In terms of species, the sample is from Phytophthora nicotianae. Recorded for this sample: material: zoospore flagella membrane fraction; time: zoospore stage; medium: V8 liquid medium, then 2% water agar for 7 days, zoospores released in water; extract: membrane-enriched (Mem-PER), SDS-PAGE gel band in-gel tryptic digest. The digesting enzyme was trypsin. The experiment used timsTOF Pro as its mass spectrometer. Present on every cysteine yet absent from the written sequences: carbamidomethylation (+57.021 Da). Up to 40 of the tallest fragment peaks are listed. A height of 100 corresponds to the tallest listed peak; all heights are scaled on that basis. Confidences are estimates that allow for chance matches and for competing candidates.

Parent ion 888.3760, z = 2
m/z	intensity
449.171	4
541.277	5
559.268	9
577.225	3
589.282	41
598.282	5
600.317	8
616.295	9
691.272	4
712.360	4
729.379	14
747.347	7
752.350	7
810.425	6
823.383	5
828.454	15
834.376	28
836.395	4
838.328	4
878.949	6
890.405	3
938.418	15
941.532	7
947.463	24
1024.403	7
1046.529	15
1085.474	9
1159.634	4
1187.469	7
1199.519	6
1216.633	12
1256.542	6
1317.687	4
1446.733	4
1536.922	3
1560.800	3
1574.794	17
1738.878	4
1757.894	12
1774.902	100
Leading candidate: DAFDAGNFDAYPEDTK
Estimated confidence: near certain
Modifications: none
Molecular formula: C78H106N18O30
Error: +2.9 ppm
Peak annotations: 449.171 = b4 | 577.225 = b6 | 589.282 = y5 | 691.272 = b7 | 752.350 = y6 | 823.383 = y7 | 838.328 = b8 | 938.418 = y8 | 1024.403 = b10 | 1085.474 = y9 | 1187.469 = b11 | 1199.519 = y10 | 1256.542 = y11